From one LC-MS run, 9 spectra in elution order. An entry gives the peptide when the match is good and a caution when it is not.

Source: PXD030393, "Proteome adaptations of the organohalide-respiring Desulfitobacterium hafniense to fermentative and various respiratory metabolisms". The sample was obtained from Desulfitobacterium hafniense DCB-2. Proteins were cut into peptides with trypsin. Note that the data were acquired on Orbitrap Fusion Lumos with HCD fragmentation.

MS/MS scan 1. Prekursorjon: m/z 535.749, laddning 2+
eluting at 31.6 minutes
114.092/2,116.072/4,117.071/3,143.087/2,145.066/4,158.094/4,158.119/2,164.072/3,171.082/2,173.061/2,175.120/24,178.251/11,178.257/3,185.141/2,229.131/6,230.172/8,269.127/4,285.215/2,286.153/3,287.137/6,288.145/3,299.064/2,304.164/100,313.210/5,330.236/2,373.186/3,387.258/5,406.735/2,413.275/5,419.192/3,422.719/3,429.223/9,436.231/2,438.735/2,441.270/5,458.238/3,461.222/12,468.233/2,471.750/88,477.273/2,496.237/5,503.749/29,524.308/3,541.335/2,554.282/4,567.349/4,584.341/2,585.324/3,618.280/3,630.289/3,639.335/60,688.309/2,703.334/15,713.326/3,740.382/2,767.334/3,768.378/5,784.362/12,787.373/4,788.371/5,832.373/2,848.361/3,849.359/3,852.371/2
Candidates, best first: not identified

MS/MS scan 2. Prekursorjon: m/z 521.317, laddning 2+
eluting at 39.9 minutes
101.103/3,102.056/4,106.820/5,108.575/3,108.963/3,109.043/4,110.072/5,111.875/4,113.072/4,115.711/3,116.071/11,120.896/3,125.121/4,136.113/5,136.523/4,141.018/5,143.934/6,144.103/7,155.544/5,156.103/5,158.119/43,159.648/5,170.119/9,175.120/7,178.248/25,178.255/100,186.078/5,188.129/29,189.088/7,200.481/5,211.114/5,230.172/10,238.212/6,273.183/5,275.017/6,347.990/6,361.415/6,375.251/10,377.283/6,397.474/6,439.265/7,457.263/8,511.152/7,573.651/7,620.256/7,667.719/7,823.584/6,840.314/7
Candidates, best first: unassigned

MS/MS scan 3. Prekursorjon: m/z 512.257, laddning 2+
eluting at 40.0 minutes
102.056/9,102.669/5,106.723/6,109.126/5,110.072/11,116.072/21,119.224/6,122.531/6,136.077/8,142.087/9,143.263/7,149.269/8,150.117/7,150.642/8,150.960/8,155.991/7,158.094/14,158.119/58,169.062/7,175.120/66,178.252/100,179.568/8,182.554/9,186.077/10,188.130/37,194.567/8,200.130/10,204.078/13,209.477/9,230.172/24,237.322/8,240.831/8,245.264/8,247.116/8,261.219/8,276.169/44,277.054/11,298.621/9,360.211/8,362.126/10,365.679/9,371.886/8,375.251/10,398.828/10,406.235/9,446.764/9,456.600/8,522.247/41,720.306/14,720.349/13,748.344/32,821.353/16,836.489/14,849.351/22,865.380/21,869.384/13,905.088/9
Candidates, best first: not identified

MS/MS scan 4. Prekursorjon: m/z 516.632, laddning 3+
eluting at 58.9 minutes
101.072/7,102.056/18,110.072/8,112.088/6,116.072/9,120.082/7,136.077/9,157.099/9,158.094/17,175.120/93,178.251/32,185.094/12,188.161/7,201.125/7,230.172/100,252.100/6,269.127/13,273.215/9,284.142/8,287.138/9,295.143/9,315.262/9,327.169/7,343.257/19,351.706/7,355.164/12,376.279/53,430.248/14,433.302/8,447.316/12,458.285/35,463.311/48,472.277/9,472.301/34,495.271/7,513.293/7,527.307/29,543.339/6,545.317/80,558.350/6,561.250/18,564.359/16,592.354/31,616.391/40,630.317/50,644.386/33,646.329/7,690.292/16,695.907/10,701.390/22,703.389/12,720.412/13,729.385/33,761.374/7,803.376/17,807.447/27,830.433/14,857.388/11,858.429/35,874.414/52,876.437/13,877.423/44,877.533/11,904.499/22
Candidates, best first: unassigned

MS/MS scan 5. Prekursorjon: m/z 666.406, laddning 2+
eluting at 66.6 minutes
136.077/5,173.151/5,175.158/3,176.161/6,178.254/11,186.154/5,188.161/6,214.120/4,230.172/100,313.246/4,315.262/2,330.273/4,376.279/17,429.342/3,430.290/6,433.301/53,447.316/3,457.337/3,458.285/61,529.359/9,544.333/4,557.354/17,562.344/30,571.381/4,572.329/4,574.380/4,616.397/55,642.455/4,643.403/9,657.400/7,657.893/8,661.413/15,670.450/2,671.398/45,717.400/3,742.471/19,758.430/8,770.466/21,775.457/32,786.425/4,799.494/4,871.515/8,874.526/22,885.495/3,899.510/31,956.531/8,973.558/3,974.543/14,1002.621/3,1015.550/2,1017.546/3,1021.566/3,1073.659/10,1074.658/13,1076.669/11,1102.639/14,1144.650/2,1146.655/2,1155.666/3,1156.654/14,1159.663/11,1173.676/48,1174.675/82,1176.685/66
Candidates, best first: unassigned

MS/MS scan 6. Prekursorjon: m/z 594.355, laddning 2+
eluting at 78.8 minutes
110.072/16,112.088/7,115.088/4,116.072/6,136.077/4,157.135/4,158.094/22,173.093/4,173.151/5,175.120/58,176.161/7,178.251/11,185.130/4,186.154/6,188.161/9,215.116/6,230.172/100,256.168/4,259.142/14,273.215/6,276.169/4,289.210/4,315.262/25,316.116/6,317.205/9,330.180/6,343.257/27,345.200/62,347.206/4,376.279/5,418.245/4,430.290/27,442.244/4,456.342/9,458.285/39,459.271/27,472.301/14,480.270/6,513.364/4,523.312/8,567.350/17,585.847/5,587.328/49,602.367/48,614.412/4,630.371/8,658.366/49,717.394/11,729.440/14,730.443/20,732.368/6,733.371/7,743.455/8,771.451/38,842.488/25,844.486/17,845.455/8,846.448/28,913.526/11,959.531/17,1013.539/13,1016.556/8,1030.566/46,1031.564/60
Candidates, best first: not identified

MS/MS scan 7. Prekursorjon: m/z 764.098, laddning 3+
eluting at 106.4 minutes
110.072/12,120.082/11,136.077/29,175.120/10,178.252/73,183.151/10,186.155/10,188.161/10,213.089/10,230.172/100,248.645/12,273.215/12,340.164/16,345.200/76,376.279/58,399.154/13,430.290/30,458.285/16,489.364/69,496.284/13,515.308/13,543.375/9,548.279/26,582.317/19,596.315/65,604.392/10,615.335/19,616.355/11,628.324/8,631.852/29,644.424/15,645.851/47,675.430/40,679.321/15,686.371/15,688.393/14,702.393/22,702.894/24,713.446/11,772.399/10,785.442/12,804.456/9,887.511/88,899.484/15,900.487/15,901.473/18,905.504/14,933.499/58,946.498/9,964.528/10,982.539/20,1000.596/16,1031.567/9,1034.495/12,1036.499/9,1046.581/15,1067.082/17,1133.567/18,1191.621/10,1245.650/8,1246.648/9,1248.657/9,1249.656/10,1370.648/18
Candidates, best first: no reliable match

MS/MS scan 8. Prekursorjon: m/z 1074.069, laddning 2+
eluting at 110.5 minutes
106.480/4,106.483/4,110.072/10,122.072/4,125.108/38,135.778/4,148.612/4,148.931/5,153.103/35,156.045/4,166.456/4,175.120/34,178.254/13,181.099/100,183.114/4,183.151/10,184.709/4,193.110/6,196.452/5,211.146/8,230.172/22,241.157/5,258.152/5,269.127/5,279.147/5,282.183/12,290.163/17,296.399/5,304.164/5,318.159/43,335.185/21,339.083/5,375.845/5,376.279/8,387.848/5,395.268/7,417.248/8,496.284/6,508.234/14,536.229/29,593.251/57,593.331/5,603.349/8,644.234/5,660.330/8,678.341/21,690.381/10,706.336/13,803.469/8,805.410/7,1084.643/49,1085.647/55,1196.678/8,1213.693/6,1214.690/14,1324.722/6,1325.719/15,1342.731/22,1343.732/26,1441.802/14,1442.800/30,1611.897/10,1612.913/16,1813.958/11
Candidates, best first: unidentified

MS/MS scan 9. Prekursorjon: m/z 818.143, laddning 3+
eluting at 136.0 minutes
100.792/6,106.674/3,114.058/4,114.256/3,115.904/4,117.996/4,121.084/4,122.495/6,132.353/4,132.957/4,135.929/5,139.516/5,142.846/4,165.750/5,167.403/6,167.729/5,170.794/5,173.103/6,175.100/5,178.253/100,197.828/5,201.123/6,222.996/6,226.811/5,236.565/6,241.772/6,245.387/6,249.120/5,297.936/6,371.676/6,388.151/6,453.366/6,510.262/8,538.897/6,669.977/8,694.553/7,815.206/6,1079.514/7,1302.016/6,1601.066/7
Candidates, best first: none found